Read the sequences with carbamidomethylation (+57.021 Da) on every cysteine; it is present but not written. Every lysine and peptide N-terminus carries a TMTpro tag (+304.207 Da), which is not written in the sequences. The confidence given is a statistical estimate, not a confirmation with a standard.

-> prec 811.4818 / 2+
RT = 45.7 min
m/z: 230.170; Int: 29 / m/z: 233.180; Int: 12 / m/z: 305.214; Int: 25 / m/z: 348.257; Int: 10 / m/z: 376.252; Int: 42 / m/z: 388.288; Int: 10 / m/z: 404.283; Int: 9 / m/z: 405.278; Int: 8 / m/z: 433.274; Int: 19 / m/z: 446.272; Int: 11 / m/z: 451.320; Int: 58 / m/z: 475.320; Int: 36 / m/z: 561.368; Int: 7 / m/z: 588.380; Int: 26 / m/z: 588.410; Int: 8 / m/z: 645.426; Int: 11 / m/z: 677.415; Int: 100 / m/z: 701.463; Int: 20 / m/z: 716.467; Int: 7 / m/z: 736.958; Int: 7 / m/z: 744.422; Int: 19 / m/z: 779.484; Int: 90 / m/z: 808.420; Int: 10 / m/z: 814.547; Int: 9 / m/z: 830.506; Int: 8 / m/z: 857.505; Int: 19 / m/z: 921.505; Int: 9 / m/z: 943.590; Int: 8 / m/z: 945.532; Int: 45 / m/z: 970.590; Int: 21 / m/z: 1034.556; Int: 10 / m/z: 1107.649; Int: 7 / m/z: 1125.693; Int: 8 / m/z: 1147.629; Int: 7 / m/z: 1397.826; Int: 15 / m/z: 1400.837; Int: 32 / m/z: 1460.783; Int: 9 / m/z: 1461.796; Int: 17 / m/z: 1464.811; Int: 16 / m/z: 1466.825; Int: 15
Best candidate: AVLGANDPEK [0.90]
Share of listed intensity explained: 43%; Bonds covered: 8 of 9; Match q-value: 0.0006; Protein: Sterol-4-alpha-carboxylate 3-dehydrogenase, decarboxylating (NSDHL, Q15738); Protein's organism: Homo sapiens; Measured neutral mass: 1620.949 Da
Assignments:
451.320 → y1
677.415 → y3
1147.629 → y8
376.252 → b1
475.320 → b2
588.410 → b3
645.426 → b4
716.467 → b5
830.506 → b6
945.532 → b7
348.257 → a1
305.214 → cleaved tag

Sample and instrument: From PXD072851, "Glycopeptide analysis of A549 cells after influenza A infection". Experimental condition: organism: Homo sapiens; influenza A virus; strain: A549; material: cells; fraction: F14. The digesting enzyme was trypsin. Fragmentation used: HCD.